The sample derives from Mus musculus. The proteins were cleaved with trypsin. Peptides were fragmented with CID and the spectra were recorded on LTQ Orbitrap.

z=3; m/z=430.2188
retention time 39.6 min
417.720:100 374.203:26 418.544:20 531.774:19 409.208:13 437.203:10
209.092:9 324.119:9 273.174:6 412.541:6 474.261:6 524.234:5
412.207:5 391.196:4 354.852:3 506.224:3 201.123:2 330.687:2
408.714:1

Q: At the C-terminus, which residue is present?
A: It is arginine (R).

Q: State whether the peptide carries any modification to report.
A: Modifications to report: none.

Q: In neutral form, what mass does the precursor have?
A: The calculation (m/z − 1.00728) × 3 returns 1287.635 Da.

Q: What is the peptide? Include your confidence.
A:
#1 EPDLSSDIKER | almost certain

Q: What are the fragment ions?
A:
417.720: y(7)++
374.203: y(6)++
531.774: y(9)++
409.208: y(7)-NH3++
437.203: b(4)-H2O
209.092: b(2)-H2O
324.119: b(3)-H2O
273.174: y(4)++
474.261: y(8)++
524.234: b(5)-H2O
354.852: y(9)+++
201.123: int LS
330.687: y(5)++
408.714: y(7)-H2O++